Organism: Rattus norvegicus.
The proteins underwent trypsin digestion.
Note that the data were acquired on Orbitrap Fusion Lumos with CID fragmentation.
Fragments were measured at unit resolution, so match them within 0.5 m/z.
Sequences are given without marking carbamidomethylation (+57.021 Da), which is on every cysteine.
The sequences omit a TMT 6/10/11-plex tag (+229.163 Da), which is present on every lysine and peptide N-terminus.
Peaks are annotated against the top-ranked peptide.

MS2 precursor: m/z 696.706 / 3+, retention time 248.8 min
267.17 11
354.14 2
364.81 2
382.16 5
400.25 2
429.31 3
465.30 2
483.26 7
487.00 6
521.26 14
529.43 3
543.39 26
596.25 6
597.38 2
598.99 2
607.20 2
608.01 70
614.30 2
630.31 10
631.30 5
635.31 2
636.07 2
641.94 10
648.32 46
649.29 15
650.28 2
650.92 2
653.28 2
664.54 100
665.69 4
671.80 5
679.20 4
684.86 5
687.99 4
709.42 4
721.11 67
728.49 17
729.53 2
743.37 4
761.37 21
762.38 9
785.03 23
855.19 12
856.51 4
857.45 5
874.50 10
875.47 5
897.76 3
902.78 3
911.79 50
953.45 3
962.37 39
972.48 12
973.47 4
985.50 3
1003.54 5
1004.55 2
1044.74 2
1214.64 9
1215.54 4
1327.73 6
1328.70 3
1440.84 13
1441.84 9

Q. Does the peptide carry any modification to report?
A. Nope.

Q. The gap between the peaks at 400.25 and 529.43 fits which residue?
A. The match is glutamate (E): gap 129.18, residue mass 129.04.

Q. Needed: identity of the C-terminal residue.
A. The residue is phenylalanine (F).

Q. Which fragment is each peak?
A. y2 = 267.17; b2 = 400.25; b3 = 529.43; b9++ = 543.39; b10-H2O++ = 598.99; b10++ = 608.01; y6-H2O = 630.31; y6 = 648.32; y6 isotope = 649.29; b11++ = 664.54; b12++ = 721.11; b6 = 728.49; b6 isotope = 729.53; y7-H2O = 743.37; y7 = 761.37; y7 isotope = 762.38; b15++ = 855.19; y8-H2O = 856.51; b7 = 857.45; y8 = 874.50; y8 isotope = 875.47; b16++ = 911.79; b17++ = 962.37; b8 = 972.48; b8 isotope = 973.47; y9 = 1003.54; y9 isotope = 1004.55; b10 = 1214.64; b10 isotope = 1215.54; b11 = 1327.73; b11 isotope = 1328.70; b12 = 1440.84; b12 isotope = 1441.84

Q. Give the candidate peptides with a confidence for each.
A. GIEAGAEDLEILPNGLTF
Match probability: 99%
Could also be: none

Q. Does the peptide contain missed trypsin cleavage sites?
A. Count: 0.

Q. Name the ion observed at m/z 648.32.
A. m/z: 648.32 | Ion: y6 | Description: the last 6 residues (PNGLTF), charge 1+

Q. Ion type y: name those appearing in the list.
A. y2, y6, y7, y8 and y9.

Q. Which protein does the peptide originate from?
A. Serum paraoxonase/arylesterase 1 (Pon1, P55159), residues 47 to 64.